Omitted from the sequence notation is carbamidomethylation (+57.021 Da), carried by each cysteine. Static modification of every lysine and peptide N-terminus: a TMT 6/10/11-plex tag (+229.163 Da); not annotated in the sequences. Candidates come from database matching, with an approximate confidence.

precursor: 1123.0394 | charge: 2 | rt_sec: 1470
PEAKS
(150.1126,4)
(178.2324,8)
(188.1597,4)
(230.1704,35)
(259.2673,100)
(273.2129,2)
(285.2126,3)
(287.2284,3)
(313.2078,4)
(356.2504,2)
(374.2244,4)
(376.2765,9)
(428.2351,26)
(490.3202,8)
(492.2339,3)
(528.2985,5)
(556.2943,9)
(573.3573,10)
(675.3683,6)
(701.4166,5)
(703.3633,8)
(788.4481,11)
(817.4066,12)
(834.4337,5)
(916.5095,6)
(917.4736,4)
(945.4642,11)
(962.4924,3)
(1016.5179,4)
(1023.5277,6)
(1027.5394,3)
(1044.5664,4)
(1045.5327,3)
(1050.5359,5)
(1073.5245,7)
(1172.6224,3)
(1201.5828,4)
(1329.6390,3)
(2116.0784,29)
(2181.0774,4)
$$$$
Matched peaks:
376.28,y1
490.32,y2
492.23,b2
573.36,y3-CH4SO
701.42,y4-CH4SO
788.45,y5-CH4SO
834.43,y5-H2O
916.51,y6-CH4SO
962.49,y6-H2O
1044.57,y7-CH4SO
1172.62,y8-CH4SO
428.24,b2-CH4SO
556.29,b3-CH4SO
703.36,b4-CH4SO
817.41,b5-CH4SO
945.46,b6-CH4SO
1073.52,b7-CH4SO
1201.58,b8-CH4SO
1329.64,b9-CH4SO
230.17,cleaved tag
Likeliest peptide: M(ox)DQFNQQQQSQM(ox)NK
Chance of being right: 60%
Observed mass: 2244.064 Da

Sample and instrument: Organism of origin: Bacillus subtilis PY79. Conditions of this sample: strain: PY79; material: mature spores; extract: high pH reversed-phase peptide fraction; fraction: 3. The protease used was trypsin. Instrument | Orbitrap Fusion.